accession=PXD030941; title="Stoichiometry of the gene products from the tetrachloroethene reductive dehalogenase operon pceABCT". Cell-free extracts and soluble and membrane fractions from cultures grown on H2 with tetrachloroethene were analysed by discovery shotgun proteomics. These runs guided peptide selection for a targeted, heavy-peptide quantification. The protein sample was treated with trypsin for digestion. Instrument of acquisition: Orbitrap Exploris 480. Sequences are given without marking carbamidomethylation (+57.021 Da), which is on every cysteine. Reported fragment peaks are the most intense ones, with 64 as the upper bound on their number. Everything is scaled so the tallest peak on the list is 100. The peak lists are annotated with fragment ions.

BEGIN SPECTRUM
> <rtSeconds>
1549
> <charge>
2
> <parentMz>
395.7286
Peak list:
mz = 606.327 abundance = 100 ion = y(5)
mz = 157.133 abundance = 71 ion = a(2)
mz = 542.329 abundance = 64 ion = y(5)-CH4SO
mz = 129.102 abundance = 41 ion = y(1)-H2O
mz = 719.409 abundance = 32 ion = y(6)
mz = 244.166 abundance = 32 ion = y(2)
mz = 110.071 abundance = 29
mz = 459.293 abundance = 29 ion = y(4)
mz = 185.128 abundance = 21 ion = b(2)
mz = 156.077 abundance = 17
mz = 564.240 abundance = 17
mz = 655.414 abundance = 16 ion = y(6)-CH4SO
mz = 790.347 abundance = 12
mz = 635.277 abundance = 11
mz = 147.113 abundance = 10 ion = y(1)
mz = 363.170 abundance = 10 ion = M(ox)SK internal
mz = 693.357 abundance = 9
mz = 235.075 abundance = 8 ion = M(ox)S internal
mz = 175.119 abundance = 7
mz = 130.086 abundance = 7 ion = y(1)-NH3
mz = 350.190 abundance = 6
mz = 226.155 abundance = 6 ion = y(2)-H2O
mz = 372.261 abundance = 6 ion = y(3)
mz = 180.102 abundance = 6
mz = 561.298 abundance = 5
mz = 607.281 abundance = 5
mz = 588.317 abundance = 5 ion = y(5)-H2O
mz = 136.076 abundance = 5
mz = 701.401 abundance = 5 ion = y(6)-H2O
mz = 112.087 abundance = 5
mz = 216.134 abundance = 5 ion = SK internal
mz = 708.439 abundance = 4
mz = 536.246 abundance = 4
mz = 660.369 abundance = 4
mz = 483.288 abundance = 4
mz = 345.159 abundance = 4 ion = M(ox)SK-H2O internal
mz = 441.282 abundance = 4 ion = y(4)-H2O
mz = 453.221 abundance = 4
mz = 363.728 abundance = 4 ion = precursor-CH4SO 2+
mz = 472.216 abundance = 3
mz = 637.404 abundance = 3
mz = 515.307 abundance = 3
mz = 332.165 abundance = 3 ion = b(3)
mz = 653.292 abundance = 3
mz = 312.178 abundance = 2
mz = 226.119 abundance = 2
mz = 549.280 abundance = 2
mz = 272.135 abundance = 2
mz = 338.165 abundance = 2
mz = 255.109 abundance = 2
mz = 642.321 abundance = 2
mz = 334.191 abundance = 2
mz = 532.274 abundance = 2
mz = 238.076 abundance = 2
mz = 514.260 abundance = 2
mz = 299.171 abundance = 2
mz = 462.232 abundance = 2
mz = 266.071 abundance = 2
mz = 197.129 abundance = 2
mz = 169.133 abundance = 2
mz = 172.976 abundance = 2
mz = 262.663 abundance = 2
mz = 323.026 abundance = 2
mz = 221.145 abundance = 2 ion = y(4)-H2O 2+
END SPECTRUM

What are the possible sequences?
ALM(ox)SKPK
Confidence: 99%

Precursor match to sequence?
The computed m/z is 395.7282; the error is therefore +1.0 ppm.

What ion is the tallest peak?
m/z 606.327 is identified as y(5), representing the last 5 residues (MSKPK), charge 1+.

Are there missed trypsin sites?
No, none.